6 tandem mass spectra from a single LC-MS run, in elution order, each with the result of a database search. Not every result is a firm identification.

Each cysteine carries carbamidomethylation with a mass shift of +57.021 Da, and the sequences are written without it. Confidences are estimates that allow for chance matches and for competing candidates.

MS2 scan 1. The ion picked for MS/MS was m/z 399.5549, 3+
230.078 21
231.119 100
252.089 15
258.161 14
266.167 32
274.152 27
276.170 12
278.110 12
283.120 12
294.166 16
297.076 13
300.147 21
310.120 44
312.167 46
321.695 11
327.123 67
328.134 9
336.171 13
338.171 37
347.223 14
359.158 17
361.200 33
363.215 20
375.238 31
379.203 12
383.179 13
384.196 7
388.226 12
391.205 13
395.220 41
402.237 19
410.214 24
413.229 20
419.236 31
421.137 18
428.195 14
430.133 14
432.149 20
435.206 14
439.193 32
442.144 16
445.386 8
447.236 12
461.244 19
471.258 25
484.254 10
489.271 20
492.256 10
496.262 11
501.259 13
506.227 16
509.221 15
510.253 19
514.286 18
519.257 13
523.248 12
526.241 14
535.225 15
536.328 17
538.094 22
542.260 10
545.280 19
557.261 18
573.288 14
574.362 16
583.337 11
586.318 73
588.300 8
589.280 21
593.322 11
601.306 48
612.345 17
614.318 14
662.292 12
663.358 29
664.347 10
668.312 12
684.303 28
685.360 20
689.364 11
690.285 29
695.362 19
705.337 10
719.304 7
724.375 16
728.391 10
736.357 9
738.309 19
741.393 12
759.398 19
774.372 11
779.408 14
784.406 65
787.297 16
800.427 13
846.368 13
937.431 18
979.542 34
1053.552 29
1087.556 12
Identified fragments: 489.27 [y4] | 586.32 [y5] | 461.24 [y8++] | 276.17 [b2] | 413.23 [b3] | 471.26 [y4-H2O] | 384.20 [y7-NH3++] | 258.16 [b2-H2O] | 395.22 [b3-H2O] | 593.32 [b5-H2O]
Peptide call: FKHPTPNDIK (strong)
PTMs: none
Backbone bonds with an ion: 4 of 9

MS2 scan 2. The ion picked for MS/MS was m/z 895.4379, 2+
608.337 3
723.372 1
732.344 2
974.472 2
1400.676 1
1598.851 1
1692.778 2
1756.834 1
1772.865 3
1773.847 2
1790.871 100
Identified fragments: 608.34 [y6]
Peptide call: KNQQATFSYNGFSGIK (weak)

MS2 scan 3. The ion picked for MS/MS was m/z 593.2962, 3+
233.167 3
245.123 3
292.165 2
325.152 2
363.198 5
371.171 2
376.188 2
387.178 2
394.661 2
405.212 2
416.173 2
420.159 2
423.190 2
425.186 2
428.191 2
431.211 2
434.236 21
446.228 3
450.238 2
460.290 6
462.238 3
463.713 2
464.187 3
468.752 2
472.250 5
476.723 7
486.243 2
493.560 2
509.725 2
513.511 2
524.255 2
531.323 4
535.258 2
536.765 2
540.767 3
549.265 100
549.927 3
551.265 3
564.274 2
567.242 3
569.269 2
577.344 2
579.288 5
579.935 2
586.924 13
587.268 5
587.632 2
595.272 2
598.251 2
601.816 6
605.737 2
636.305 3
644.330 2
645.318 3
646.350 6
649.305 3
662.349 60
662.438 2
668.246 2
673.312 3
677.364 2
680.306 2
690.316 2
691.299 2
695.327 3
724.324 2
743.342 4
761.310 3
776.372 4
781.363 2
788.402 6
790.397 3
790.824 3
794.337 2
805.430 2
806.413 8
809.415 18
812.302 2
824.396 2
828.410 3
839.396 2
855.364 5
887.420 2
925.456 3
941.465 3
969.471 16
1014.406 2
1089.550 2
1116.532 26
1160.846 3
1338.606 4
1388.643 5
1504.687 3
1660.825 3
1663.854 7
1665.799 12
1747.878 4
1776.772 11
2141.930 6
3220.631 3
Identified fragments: 363.20 [y3] | 434.24 [y4] | 549.27 [y5] | 662.35 [y6] | 809.42 [y7] | 405.21 [y7++] | 806.41 [b7] | 969.47 [b8] | 1116.53 [b9] | 245.12 [y2-NH3] | 644.33 [y6-H2O] | 645.32 [y6-NH3] | 824.40 [y14-NH3++] | 788.40 [b7-H2O] | 476.72 [b8-NH3++] | 292.17 [internal YK] | 376.19 [internal FID]
Peptide call: INYKGETYFIDATSR (strong)
PTMs: none
Backbone bonds with an ion: 6 of 14

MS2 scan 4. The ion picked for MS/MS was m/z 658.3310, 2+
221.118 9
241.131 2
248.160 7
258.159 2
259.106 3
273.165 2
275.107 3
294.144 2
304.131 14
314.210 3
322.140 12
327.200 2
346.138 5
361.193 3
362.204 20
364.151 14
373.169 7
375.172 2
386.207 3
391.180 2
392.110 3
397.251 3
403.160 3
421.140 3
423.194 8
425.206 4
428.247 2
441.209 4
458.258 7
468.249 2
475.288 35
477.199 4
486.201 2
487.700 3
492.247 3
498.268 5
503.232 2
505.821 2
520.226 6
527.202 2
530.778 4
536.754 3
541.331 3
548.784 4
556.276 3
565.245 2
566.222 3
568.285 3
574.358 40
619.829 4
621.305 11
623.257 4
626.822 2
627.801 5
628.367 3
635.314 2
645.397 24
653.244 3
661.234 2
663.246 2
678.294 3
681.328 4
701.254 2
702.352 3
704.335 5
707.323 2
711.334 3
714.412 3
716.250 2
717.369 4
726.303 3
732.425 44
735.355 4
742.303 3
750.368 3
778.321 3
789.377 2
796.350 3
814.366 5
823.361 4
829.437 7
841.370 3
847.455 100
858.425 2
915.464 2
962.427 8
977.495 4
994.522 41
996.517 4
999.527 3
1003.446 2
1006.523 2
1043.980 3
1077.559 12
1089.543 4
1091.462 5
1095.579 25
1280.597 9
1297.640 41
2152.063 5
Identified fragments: 248.16 [y2] | 362.20 [y3] | 475.29 [y4] | 574.36 [y5] | 645.40 [y6] | 732.43 [y7] | 847.46 [y8] | 994.52 [y9] | 1095.58 [y10] | 322.14 [b3] | 742.30 [b7] | 841.37 [b8] | 458.26 [y4-NH3] | 628.37 [y6-NH3] | 714.41 [y7-H2O] | 829.44 [y8-H2O] | 977.50 [y9-NH3] | 1077.56 [y10-H2O] | 621.31 [y11-NH3++] | 304.13 [b3-H2O] | 566.22 [b5-H2O] | 823.36 [b8-H2O] | 294.14 [a3] | 346.14 [internal TFD-H2O] | 364.15 [internal TFD]
Peptide call: GYTFDSAVLNTK (very strong)
PTMs: none
Backbone bonds with an ion: 9 of 11

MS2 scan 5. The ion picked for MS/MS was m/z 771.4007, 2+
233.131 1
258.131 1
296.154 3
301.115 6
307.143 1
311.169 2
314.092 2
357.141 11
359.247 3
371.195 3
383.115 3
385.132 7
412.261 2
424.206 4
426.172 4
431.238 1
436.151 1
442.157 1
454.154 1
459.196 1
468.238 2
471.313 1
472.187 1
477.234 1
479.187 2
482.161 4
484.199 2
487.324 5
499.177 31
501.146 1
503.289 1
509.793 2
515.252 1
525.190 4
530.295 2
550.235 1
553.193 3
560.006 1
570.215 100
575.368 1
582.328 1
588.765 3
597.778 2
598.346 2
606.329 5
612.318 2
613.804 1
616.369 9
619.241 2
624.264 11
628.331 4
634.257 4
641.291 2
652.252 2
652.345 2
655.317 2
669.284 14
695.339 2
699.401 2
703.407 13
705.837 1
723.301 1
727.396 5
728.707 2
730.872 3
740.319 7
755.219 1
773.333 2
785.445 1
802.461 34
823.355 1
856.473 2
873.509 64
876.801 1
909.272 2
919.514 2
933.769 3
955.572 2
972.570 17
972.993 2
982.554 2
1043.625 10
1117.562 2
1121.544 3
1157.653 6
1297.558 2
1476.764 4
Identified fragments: 487.32 [y4] | 616.37 [y5] | 703.41 [y6] | 802.46 [y7] | 873.51 [y8] | 972.57 [y9] | 1043.63 [y10] | 1157.65 [y11] | 314.09 [b3] | 385.13 [b4] | 499.18 [b5] | 570.22 [b6] | 669.28 [b7] | 740.32 [b8] | 598.35 [y5-H2O] | 785.45 [y7-NH3] | 856.47 [y8-NH3] | 606.33 [y12-NH3++] | 482.16 [b5-NH3] | 553.19 [b6-NH3] | 652.25 [b7-NH3] | 723.30 [b8-NH3] | 357.14 [a4] | 641.29 [a7] | 301.12 [internal DAN] | 371.20 [internal EQL]
Peptide call: [Gln->pyro-Glu]-QSDANAVAVSEQLVK (very strong)
PTMs: cyclisation to pyroglutamate on the N-terminus
Backbone bonds with an ion: 9 of 14

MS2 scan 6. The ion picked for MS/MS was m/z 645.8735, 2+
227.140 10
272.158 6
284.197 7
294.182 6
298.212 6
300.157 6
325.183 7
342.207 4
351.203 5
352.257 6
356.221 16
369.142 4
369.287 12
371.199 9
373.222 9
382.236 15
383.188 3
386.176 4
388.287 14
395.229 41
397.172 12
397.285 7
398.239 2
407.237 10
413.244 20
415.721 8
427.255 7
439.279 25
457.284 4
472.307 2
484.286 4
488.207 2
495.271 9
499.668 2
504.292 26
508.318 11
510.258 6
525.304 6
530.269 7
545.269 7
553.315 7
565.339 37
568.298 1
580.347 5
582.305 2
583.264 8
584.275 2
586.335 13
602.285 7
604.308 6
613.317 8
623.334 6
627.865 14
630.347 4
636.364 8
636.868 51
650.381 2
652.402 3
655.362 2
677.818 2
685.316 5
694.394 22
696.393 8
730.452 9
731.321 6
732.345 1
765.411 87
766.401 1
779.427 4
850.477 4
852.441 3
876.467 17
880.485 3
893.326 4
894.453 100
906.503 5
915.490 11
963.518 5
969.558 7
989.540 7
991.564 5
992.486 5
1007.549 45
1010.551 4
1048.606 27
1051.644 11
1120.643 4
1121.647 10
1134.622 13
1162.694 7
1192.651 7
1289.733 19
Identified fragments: 294.18 [y2] | 395.23 [y3] | 508.32 [y4] | 565.34 [y5] | 694.39 [y6] | 765.41 [y7] | 894.45 [y8] | 1007.55 [y9] | 1120.64 [y10] | 284.20 [b3] | 397.29 [b4] | 876.47 [y8-H2O] | 989.54 [y9-H2O] | 495.27 [y9-H2O++] | 369.29 [a4] | 636.87 [prec-H2O++] | 298.21 [internal AIL] | 300.16 [internal EGI] | 356.22 [internal ILE] | 427.26 [internal AILE]
Peptide call: VAILEAEGITFK (very strong)
PTMs: none
Backbone bonds with an ion: 9 of 11

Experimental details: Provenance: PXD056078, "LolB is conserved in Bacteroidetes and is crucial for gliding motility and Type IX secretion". Sample organism: Flavobacterium johnsoniae. Digestion was done with trypsin. Source instrument: timsTOF Pro.